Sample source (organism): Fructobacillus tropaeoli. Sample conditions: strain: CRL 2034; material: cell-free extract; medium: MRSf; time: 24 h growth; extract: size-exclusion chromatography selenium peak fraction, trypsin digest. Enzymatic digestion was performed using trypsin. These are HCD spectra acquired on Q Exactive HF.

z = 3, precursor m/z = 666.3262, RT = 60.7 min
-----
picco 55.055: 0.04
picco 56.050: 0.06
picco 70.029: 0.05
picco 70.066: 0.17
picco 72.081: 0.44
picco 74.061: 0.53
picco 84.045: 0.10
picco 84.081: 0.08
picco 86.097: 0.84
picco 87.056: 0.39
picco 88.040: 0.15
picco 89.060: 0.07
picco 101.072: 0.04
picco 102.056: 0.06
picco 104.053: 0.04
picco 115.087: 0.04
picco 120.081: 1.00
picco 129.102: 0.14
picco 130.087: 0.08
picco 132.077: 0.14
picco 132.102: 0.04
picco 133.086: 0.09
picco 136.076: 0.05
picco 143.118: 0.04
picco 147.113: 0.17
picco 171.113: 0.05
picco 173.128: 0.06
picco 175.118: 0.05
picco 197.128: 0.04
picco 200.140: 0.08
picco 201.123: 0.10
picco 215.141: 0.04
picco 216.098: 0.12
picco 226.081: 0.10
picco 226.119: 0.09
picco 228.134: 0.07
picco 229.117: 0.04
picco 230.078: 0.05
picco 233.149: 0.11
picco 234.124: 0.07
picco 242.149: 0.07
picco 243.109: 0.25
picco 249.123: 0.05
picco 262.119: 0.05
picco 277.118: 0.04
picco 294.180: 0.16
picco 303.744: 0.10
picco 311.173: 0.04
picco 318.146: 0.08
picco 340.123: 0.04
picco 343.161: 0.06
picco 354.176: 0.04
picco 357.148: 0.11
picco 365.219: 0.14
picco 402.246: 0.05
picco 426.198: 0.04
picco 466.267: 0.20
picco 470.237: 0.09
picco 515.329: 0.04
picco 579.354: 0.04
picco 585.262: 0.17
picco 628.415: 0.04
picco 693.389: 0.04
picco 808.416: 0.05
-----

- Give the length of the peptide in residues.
  Residues: 17.

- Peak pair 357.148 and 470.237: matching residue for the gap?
  The spacing of 113.089 matches leucine or isoleucine (L/I), whose residue mass is 113.084.

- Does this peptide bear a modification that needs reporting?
  No reportable modification.

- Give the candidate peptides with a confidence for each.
  #1 NQNIDITNFEDNITAFK | 0.99

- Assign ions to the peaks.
  74.06 y1++; 84.05 imm E-H2O; 84.08 imm K-NH3; 86.10 imm L/I; 87.06 a1+; 88.04 imm D; 101.07 imm Q; 102.06 imm E; 120.08 imm F; 129.10 y1-H2O+; 130.09 y1-NH3+; 147.11 y1+; 197.13 int IT-H2O; 200.14 int NI-CO; 201.12 int ID-CO; 215.14 int IT; 216.10 int TN; 226.08 b2-NH3+; 228.13 int NI; 229.12 int ID; 230.08 int DN; 234.12 int NF-CO; 243.11 b2+; 249.12 int FE-CO; 262.12 int NF; 277.12 int FE; 294.18 y2+; 340.12 b3-NH3+; 343.16 int NID; 357.15 b3+; 365.22 y3+; 466.27 y4+; 470.24 b4+; 579.35 y5+; 585.26 b5+; 693.39 y6+; 808.42 y7+

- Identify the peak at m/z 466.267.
  The signal at m/z 466.267 is annotated y4+: the last 4 residues (TAFK), charge 1+.

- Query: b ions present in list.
  b2, b3, b4 and b5.

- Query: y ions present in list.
  y1, y2, y3, y4, y5, y6 and y7.

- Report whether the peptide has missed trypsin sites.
  No, none.